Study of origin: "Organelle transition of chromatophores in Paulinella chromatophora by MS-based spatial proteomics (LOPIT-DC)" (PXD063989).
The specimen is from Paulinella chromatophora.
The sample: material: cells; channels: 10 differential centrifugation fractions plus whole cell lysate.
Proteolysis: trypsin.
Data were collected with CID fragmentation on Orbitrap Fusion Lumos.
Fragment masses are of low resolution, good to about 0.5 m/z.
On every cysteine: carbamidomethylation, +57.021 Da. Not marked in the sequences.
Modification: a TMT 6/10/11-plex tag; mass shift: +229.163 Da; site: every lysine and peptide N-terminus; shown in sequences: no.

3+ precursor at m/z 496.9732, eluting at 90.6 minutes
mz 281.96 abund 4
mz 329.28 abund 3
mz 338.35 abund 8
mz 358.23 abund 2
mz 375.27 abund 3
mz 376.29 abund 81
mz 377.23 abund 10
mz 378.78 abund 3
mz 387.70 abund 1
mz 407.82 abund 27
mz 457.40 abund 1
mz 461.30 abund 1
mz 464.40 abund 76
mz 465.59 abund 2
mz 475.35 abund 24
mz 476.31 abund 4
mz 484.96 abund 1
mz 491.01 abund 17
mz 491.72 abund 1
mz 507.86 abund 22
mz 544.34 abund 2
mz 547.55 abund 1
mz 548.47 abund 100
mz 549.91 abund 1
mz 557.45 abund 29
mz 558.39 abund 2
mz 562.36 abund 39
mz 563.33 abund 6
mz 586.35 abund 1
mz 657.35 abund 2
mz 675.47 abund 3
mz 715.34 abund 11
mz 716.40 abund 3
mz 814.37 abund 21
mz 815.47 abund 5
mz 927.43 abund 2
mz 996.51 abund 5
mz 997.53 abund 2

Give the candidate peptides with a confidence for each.
ADGLEVLSVK
ID confidence: very high

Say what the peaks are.
y1 (376.29); y2 (475.35); y3 (562.36); y3 2+ (281.96); y4 (675.47); y4 2+ (338.35); b4 (586.35); b5 (715.34); b6 (814.37); b6 2+ (407.82); b7 2+ (464.40); b8 2+ (507.86); b9 2+ (557.45); y5-H2O 2+ (378.78); b8-H2O (996.51); b9-H2O 2+ (548.47); prec-H2O 3+ (491.01); y1 isotope (377.23); y2 isotope (476.31); y3 isotope (563.33); b5 isotope (716.40); b6 isotope (815.47); b8-H2O isotope (997.53)

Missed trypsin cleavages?
No.

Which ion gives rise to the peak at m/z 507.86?
The ion observed at m/z 507.86 is b8 2+. It represents the first 8 residues (ADGLEVLS), charge 2+.

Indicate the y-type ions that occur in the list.
y1, y2, y3 and y4.

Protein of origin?
Acetohydroxy-acid reductoisomerase (ilvC, B1X3L2), residues 59 to 68; the same sequence is also encoded elsewhere (other genes: 1).